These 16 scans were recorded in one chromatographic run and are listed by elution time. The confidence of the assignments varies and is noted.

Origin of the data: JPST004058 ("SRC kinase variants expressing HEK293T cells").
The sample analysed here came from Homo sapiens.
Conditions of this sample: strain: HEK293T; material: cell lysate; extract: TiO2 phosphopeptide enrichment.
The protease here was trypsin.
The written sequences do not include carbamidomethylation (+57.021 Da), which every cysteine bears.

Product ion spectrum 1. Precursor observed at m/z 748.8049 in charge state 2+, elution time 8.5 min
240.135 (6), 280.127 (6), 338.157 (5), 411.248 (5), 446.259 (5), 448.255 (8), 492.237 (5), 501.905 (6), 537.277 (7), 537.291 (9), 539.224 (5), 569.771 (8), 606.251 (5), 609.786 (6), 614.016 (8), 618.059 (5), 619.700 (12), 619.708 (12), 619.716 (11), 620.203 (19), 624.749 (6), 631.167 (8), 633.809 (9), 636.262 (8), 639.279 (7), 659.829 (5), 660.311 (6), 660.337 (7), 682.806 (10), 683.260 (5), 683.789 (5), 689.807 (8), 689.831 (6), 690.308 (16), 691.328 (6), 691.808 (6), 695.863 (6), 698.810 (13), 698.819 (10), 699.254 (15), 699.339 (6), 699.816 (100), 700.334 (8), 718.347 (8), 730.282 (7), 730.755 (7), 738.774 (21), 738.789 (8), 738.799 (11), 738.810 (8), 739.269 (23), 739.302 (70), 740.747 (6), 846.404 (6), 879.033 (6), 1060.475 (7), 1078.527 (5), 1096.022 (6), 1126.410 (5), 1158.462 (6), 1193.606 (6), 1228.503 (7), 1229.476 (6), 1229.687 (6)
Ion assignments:
* 739.302 = precursor-NH3++
* 698.810 = precursor-H3PO4++
* 738.799 = precursor-H2O++
* 700.334 = y_7-H2O
* 718.347 = y_7
* 1228.503 = y_13
* 846.404 = y_9
Sequence: EHAS[Phospho]GSGAQSEAAGR isolated at M+2, 40%; else EHASGS[Phospho]GAQSEAAGR isolated at M+2, 15%; else anything else, 45%
Localization is not certain.

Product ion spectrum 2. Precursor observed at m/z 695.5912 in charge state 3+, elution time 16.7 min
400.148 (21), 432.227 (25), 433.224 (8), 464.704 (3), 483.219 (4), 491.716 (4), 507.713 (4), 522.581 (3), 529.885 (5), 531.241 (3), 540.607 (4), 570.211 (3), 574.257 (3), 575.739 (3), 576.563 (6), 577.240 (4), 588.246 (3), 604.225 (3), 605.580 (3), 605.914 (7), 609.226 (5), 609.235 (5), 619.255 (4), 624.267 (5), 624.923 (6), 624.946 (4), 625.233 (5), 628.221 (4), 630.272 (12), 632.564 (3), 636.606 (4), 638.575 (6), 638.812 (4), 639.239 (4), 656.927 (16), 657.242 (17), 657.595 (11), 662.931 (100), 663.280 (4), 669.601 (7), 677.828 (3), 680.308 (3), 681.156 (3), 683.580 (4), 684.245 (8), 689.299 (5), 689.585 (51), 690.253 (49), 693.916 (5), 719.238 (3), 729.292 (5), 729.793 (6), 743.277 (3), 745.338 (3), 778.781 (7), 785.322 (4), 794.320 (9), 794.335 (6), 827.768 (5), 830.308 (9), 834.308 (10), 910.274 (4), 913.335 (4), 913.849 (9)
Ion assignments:
* 662.931 = precursor-H3PO4+++
* 689.585 = precursor-H2O+++
* 432.227 = y_4
* 400.148 = b_5-H3PO4
* 657.242 = y_18+++
* 794.320 = y_14++
* 609.226 = y_16+++
* 785.322 = y_14-H2O++
* 910.274 = y_8
* 913.335 = y_16++
* 588.246 = b_11++
* 745.338 = y_14-H3PO4++
* 743.277 = y_7
Sequence: DGSGT[Phospho]PSRHSLS[Phospho]GSS[Phospho]PGMK, 15%; else DGSGT[Phospho]PSRHS[Phospho]LSGSS[Phospho]PGMK, 10%; else DGSGTPSRHS[Phospho]LS[Phospho]GSS[Phospho]PGMK, 5%; else anything else, 70%
Localization is not certain.

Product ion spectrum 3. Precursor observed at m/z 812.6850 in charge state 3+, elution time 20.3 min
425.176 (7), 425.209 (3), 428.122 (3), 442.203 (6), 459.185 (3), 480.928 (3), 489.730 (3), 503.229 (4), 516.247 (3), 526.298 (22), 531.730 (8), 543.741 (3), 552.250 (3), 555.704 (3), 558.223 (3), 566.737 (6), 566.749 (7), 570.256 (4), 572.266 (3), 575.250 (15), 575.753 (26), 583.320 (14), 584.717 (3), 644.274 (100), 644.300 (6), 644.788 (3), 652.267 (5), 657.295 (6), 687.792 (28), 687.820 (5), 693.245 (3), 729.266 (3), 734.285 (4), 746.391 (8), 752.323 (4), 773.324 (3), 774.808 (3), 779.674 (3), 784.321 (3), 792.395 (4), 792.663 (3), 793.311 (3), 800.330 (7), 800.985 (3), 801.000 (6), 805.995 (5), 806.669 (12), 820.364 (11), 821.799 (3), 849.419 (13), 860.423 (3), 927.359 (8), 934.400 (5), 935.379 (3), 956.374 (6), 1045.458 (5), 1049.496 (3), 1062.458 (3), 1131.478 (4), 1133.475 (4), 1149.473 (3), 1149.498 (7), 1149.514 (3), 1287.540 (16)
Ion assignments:
* 644.274 = y_11++
* 687.792 = y_12++
* 526.298 = y_5
* 1287.540 = y_11
* 583.320 = y_6
* 806.669 = precursor-H2O+++
* 820.364 = b_7
* 746.391 = y_7
* 1149.498 = b_10
* 800.330 = y_14-NH3++
* 425.176 = b_4-NH3
* 657.295 = b_6
* 442.203 = b_4
* 934.400 = b_8
* 570.256 = b_5
* 1131.478 = b_10-H2O
* 552.250 = b_5-H2O
* 860.423 = y_8
* 428.122 = internal-SPY[Phospho]
* 1062.458 = b_9
Sequence: QGQQQSYNQSPY[Phospho]SNYGPPQGK, 90%; else QGQQQSYNQSPYS[Phospho]NYGPPQGK, 5%
Localization is not certain.
Monoisotopic mass: 2435.0179 Da; From protein: Interleukin enhancer-binding factor 3 (ILF3, Q12906)

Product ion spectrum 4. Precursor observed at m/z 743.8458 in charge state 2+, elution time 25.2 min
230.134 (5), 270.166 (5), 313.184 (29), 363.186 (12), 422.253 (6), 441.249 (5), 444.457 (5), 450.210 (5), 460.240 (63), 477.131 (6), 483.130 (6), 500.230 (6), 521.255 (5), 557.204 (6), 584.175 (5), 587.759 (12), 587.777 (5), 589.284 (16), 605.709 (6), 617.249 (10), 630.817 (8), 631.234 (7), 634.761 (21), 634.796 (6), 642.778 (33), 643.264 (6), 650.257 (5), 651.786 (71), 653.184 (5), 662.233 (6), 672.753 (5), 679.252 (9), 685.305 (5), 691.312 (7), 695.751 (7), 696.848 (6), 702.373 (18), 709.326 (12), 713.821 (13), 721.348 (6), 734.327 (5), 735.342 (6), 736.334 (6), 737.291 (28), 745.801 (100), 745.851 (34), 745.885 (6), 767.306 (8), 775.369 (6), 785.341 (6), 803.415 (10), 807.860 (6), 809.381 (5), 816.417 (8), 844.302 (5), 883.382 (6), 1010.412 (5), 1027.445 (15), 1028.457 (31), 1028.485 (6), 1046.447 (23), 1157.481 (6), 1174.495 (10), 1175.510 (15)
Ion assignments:
* 651.786 = y_10++
* 460.240 = y_4
* 642.778 = y_10-H2O++
* 313.184 = b_3
* 1046.447 = y_8
* 702.373 = y_6
* 589.284 = y_5
* 1027.445 = b_8
* 363.186 = y_3
* 587.759 = y_9++
* 803.415 = y_7
* 1174.495 = y_9
* 767.306 = b_6-H2O
* 643.264 = y_10-NH3++
* 735.342 = precursor-NH3++
* 1157.481 = y_9-NH3
* 441.249 = b_4
* 1010.412 = b_8-NH3
Sequence: ALQQY[Phospho]TLEPSEK, 98%
Monoisotopic mass: 1485.6752 Da; From protein: Coatomer subunit gamma-1 (COPG1, Q9Y678)

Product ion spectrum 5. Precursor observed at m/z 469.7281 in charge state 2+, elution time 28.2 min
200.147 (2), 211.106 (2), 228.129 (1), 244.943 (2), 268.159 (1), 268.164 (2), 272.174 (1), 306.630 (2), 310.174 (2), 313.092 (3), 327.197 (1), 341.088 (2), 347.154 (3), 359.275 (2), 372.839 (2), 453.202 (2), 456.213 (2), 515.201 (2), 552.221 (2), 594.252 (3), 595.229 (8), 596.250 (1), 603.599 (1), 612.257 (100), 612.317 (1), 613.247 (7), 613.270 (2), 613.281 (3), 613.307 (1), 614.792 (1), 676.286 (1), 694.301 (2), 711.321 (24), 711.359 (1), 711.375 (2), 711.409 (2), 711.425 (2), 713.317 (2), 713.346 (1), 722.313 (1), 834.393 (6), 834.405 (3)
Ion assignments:
* 612.257 = y_4
* 711.321 = y_5
* 595.229 = y_4-NH3
* 313.092 = internal-PY[Phospho]-CO
* 306.630 = y_4++
* 694.301 = y_5-NH3
* 515.201 = y_3
* 310.174 = b_3-NH3
* 211.106 = b_2-NH3
* 341.088 = internal-PY[Phospho]
* 272.174 = y_2
* 327.197 = b_3
Sequence: NLVPY[Phospho]PR, 98%
Monoisotopic mass: 937.4423 Da

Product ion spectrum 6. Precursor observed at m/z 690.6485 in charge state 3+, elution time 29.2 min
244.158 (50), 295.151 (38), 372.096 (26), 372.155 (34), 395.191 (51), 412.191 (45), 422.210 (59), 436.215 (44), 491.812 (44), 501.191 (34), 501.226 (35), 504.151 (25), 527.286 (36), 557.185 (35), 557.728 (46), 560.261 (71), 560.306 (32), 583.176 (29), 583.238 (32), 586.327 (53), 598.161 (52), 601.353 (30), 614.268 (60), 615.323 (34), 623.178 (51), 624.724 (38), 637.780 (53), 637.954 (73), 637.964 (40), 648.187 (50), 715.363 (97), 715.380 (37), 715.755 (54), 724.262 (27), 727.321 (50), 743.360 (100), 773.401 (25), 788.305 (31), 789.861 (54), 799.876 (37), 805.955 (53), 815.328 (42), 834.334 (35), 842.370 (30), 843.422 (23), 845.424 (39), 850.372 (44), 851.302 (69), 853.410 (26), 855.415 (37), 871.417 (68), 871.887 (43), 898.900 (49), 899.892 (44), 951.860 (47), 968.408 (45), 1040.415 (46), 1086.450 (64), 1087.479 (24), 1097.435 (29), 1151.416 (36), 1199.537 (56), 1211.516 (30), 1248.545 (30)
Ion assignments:
* 743.360 = b_6
* 715.363 = y_6
* 871.417 = b_7
* 1086.450 = y_8
* 614.268 = b_9++
* 422.210 = y_7++
* 1199.537 = y_9
* 436.215 = b_7++
* 501.226 = b_4
* 501.191 = internal-QDQE
* 853.410 = b_7-H2O
* 843.422 = y_7
Sequence: KNEELEQLY[Phospho]QDQEVPK, 65%; else anything else, 35%

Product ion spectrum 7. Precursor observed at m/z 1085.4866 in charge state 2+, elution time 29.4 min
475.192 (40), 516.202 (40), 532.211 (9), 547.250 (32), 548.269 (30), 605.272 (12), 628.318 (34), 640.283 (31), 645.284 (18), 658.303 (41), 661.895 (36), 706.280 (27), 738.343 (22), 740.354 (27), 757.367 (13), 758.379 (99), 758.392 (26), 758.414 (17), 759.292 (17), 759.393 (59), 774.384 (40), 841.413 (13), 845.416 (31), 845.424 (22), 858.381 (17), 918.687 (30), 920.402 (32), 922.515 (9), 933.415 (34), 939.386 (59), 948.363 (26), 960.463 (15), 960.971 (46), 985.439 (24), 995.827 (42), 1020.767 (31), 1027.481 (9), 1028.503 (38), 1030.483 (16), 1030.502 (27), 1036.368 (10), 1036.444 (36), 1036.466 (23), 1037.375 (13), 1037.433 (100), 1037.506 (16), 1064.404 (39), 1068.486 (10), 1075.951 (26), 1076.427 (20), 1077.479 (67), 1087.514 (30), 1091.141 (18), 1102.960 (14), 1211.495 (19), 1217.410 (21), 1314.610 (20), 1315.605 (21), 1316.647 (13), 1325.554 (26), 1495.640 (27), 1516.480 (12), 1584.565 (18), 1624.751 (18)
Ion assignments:
* 758.379 = y_6
* 939.386 = y_7
* 774.384 = b_8
* 547.250 = b_5
* 845.416 = b_9
* 1495.640 = y_13
* 1030.502 = b_11
* 1325.554 = y_11
* 985.439 = y_18++
* 1315.605 = b_14-H3PO4 isotope
* 1314.610 = b_14-H3PO4
* 1211.495 = y_10
* 757.367 = b_8-NH3
* 841.413 = y_7-H3PO4
Sequence: LSMSQGAVANANST[Phospho]PPPYER, 70%; else LSMSQGAVANANS[Phospho]TPPPYER, 20%
Localization is not certain.
From protein: RNA-binding protein 14 (RBM14, Q96PK6)

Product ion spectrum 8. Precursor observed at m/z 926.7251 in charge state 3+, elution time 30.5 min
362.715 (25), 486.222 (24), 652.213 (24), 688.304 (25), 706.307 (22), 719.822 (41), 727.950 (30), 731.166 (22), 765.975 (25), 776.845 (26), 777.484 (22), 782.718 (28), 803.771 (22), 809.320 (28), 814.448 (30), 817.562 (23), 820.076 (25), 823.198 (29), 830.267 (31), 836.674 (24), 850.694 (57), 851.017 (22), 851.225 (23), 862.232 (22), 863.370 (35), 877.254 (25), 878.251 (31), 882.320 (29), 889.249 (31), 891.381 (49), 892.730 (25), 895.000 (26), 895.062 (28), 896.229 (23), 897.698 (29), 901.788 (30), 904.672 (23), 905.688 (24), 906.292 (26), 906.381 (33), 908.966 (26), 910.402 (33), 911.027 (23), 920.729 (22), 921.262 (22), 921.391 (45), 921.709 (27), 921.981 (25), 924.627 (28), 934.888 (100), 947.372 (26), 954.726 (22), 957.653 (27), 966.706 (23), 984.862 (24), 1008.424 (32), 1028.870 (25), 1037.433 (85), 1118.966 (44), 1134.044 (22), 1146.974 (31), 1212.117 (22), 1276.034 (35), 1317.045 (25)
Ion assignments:
* 934.888 = y_18++
* 1037.433 = b_10-NH3
* 850.694 = y_24+++
* 910.402 = b_8
* 906.381 = y_17++
* 1008.424 = y_19++
* 1146.974 = y_22++
* 776.845 = y_14++
* 688.304 = b_6-H2O
* 486.222 = b_4
* 920.729 = precursor-H2O+++
* 706.307 = b_6
Sequence: EVQEGYGFGSGDDPY[Phospho]SSAEPHVSGVK, 50%; else anything else, 50%

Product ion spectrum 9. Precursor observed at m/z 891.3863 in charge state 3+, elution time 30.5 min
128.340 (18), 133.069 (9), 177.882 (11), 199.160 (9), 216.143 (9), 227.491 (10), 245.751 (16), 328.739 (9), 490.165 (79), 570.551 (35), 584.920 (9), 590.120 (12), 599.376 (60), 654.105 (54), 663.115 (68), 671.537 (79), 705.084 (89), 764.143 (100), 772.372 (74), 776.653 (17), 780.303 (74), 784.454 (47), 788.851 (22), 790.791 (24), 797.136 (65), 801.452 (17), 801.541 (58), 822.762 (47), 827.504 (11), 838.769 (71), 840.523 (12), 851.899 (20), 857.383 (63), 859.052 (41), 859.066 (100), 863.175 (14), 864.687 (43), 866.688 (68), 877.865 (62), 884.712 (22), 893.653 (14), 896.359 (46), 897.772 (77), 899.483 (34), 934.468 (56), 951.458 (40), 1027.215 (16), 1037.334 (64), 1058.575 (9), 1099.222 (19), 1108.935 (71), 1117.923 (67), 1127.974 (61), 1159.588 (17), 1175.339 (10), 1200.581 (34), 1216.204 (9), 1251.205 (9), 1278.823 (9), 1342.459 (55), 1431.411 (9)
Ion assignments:
* 1037.334 = b_9
* 1200.581 = y_11
Sequence: HNMGS[Phospho]FPEGRFMPDPKINCGSGR isolated at M+1, 50%; else anything else, 50%

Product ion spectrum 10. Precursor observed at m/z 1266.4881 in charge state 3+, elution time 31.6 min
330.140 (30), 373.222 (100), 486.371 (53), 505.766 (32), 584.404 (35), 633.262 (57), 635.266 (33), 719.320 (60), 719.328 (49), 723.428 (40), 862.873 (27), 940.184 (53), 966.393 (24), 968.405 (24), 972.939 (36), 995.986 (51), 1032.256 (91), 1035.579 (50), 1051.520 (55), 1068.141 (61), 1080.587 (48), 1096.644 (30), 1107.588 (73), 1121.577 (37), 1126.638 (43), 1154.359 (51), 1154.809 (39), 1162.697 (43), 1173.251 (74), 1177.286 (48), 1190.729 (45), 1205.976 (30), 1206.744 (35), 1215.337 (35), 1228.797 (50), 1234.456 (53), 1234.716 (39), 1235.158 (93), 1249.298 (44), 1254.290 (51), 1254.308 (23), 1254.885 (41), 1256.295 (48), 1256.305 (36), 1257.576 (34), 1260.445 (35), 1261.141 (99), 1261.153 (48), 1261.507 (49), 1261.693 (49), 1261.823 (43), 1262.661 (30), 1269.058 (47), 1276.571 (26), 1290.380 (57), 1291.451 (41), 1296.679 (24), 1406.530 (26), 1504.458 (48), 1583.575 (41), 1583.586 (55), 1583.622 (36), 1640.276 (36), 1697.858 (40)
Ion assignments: no assignments
Sequence: not identified

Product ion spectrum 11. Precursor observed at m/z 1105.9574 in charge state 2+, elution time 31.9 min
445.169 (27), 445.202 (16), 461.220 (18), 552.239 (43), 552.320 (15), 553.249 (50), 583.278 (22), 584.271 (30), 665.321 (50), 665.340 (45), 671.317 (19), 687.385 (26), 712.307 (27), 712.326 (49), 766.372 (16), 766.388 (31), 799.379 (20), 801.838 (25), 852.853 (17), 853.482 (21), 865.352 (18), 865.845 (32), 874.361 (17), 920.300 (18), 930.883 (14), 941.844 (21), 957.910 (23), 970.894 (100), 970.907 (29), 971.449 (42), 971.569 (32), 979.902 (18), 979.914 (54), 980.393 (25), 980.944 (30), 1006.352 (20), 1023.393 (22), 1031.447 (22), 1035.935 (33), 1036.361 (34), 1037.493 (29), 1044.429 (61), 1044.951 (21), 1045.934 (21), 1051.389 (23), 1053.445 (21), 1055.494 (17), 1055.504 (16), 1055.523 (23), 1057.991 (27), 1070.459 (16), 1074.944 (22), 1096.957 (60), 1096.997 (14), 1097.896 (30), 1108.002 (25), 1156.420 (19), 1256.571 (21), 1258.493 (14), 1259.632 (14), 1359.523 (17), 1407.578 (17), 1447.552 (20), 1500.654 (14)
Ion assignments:
* 970.894 = b_17-H2O++
* 1044.429 = b_18-H2O++
* 1096.957 = precursor-H2O++
* 665.321 = b_6
* 552.239 = b_5
* 865.845 = b_15++ isotope
* 1037.493 = b_10-H2O
* 712.307 = y_6
* 1051.389 = y_8-H2O
* 583.278 = y_5
* 1256.571 = b_12
* 1053.445 = b_18++
* 1156.420 = y_9
* 865.352 = b_15++
* 979.902 = b_17++
* 1055.504 = b_10
* 766.372 = b_7
Sequence: HGDEIITSTTSNY[Phospho]ETQTFS, 98%
Monoisotopic mass: 2209.9053 Da; From protein: Pre-mRNA-processing-splicing factor 8 (PRPF8, Q6P2Q9)

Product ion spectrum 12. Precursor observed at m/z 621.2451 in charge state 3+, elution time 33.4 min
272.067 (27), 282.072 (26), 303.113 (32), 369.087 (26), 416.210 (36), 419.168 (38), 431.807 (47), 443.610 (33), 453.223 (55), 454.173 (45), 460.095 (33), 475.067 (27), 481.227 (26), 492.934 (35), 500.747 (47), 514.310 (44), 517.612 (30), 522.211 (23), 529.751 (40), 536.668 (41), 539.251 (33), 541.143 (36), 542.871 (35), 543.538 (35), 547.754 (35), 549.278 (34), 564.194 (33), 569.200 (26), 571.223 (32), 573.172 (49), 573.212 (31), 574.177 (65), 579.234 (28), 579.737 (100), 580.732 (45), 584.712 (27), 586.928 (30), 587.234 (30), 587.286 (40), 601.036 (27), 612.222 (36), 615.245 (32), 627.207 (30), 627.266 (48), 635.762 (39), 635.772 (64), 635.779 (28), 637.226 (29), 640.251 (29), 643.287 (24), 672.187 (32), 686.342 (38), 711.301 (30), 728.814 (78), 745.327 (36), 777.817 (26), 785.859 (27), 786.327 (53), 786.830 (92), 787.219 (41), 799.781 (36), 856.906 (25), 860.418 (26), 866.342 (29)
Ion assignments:
* 579.737 = y_8++ isotope
* 786.830 = y_11++ isotope
* 728.814 = y_10++
* 574.177 = b_4-H2O isotope
* 635.772 = y_9++
* 786.327 = y_11++
* 573.172 = b_4-H2O
* 627.266 = y_9-NH3++
* 686.342 = y_5
* 419.168 = y_3-NH3
* 549.278 = y_4
* 866.342 = y_12++
* 579.234 = y_8++
* 272.067 = b_2-H2O
* 777.817 = y_11-NH3++
* 522.211 = y_7++
Sequence: ECDWLNNY[Phospho]HLTCR isolated at M+1, 99%
Monoisotopic mass: 1859.7121 Da; From protein: Xaa-Pro aminopeptidase 1 (XPNPEP1, Q9NQW7)

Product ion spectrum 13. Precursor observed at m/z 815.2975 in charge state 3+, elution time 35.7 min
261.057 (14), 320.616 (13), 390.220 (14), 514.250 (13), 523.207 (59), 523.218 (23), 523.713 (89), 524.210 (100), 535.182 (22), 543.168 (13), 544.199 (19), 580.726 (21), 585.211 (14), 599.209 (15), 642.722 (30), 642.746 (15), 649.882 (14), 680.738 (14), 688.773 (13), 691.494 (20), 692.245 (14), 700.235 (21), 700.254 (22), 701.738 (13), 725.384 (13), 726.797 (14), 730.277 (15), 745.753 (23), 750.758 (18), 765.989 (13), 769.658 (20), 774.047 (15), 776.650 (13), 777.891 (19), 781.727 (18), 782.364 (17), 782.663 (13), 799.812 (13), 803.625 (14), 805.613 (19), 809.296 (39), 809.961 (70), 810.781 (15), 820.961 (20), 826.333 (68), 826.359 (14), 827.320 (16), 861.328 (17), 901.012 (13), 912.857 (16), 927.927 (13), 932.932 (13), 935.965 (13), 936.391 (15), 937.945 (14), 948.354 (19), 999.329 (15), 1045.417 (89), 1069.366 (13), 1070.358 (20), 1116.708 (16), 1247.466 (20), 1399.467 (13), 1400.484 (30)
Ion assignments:
* 1045.417 = y_9
* 826.333 = b_6
* 523.207 = y_9++
* 809.296 = precursor-H2O+++
* 642.722 = b_9++
* 535.182 = b_7++
* 700.235 = b_10++
* 580.726 = y_10++
* 1247.466 = y_11
* 948.354 = y_8
* 861.328 = y_7
* 999.329 = b_15++
* 599.209 = b_8++
* 390.220 = y_3
* 1399.467 = b_10
* 1069.366 = b_7
Sequence: HY[Phospho]GFQLY[Phospho]QSDPSGNY[Phospho]GGWK, 99%
Monoisotopic mass: 2442.8749 Da; From protein: Proteasome subunit alpha type-4 (PSMA4, P25789)

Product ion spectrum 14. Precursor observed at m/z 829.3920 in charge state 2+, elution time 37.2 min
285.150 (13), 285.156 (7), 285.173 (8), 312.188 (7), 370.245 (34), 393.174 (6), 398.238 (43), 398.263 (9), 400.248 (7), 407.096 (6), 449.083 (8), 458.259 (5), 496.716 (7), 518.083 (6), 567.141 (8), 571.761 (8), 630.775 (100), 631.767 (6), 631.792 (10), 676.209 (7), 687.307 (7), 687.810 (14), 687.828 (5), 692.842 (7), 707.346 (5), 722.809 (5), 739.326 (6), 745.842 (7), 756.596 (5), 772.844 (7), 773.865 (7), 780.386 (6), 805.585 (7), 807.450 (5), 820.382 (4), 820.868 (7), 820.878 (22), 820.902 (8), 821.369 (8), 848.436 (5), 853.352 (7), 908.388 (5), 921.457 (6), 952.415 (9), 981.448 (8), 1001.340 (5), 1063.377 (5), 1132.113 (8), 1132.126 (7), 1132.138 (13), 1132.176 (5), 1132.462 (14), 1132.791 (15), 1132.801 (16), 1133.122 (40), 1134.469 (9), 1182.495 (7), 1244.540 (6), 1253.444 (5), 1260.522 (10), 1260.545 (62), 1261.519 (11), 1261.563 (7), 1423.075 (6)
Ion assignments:
* 630.775 = y_10++
* 1260.545 = y_10
* 398.238 = b_4
* 370.245 = a_4
* 820.878 = precursor-NH3++
* 952.415 = b_8
* 853.352 = b_7
* 687.307 = y_11++
* 1182.495 = b_10
* 772.844 = y_13++
* 285.156 = b_3
* 458.259 = y_4-H2O
* 820.382 = precursor-H2O++
Sequence: LGNLPY[Phospho]DVTEESIK, 70%; else anything else, 30%

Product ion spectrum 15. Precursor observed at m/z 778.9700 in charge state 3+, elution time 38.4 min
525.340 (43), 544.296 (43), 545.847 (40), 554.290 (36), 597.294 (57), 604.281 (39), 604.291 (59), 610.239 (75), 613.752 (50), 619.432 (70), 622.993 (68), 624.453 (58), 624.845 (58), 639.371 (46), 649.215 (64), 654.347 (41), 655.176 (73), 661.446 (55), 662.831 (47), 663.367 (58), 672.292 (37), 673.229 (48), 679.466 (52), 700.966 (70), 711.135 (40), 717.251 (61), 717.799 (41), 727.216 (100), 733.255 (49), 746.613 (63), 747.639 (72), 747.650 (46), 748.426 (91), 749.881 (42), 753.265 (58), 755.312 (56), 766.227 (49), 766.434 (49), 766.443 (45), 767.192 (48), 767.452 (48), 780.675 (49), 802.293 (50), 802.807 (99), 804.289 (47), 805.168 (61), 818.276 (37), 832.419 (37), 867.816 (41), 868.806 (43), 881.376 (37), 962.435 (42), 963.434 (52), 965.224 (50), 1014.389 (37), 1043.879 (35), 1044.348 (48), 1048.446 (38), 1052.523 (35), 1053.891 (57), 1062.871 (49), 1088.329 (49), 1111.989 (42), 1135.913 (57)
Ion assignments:
* 755.312 = y_14-H3PO4++
* 804.289 = y_14++
Sequence: AEADDPQDM[Oxidation]ACTPSGDS[Phospho]LETK isolated at M+1, 25%; else AEADDPQDM[Oxidation]ACTPS[Phospho]GDSLETK isolated at M+1, 20%; else AEADDPQDM[Oxidation]ACT[Phospho]PSGDSLETK isolated at M+1, 10%; else anything else, 45%
Localization is not certain.

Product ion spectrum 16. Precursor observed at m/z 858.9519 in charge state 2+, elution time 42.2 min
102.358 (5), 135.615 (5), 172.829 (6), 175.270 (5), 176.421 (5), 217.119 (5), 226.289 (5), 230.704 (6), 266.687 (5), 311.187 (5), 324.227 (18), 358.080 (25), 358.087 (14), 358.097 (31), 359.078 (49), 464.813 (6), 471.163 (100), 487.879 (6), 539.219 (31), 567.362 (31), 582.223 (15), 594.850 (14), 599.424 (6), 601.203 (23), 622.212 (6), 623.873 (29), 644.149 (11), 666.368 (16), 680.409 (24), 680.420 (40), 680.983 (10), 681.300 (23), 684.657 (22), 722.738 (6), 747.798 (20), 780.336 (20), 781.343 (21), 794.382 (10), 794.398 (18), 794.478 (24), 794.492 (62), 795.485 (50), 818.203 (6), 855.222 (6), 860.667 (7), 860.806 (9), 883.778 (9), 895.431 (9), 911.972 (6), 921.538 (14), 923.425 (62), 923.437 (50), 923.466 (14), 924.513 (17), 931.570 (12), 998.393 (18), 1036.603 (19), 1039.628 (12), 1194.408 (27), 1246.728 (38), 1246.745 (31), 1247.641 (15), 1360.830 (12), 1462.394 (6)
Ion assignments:
* 471.163 = b_3
* 923.425 = b_7
* 680.420 = y_12++
* 1246.745 = y_11
* 623.873 = y_11++
* 358.080 = b_2
* 794.478 = y_7
* 681.300 = b_5
* 1036.603 = y_9
* 324.227 = internal-LPL
* 1247.641 = b_10
* 794.382 = b_6
* 895.431 = a_7
Sequence: NY[Phospho]LPLLEPVKPEPK, 35%; else anything else, 65%